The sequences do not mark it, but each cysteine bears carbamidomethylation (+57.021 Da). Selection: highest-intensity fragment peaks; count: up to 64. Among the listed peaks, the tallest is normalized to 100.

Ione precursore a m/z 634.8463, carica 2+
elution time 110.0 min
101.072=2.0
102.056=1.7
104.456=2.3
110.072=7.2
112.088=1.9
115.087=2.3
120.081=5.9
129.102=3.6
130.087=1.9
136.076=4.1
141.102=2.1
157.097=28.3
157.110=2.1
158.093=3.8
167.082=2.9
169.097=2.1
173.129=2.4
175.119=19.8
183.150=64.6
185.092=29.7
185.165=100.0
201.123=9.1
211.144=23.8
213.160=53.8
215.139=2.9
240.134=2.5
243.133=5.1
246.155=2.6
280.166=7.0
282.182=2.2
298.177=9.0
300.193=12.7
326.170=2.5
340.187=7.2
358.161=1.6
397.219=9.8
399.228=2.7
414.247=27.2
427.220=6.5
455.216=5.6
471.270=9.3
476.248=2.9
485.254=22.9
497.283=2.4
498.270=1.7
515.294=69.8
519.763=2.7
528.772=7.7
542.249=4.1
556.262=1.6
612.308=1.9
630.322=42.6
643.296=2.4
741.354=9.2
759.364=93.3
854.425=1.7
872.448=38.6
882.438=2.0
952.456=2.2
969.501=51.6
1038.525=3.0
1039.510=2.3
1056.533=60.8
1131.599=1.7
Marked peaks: 175.119 (y1+ +R), 246.155 (y2+ +A), 414.247 (y4+ +PA), 515.294 (y5+ +T), 630.322 (y6+ +D), 759.364 (y7+ +E), 872.448 (y8+ +I), 969.501 (y9+ +P), 485.254 (y9++), 1056.533 (y10+ +S), 528.772 (y10++), 213.160 (b2+ +VI), 300.193 (b3+ +S), 157.110 (y1-H2O+), 158.093 (y1-NH3+), 397.219 (y4-NH3+), 497.283 (y5-H2O+), 498.270 (y5-NH3+), 612.308 (y6-H2O+), 741.354 (y7-H2O+), 476.248 (y9-H2O++), 1038.525 (y10-H2O+), 1039.510 (y10-NH3+), 519.763 (y10-H2O++), 282.182 (b3-H2O+), 185.165 (a2+), 141.102 (int. PA-CO), 157.097 (int. SP-CO), 167.082 (int. SP-H2O), 169.097 (int. PA), 173.129 (int. IS-CO), 183.150 (int. PI-CO), 185.092 (int. SP), 201.123 (int. IS), 211.144 (int. PI), 215.139 (int. IE-CO), 240.134 (int. PAA), 243.133 (int. IE), 280.166 (int. ISP-H2O), 298.177 (int. ISP), 340.187 (int. PIE), 358.161 (int. IED), 427.220 (int. SPIE), 455.216 (int. PIED), 556.262 (int. PIEDT), 102.056 (imm. E), 112.088 (imm. R-NH3)
Candidate: VISPIEDTPAAR
Assignment confidence: 0.99
Modified residues: none
Calculated mass: 1267.6772 Da
Precursor mass error: +0.7 ppm
Share of listed intensity explained: 94%
Bonds covered: 9 of 11
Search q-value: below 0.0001
Protein: Peptidase, S41 family (L490_0031, A0ABR4R8C3)
Observed mass: 1267.678 Da
Residues whose order the peaks leave open: V1-I2, P9-A10

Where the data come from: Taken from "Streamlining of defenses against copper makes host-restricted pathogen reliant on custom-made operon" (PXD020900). Sample organism: Bordetella bronchiseptica. Experimental condition: material: cells; medium: Stainer-Scholte medium. The peptides come from proteins digested with trypsin. The mass spectrometer was Q Exactive.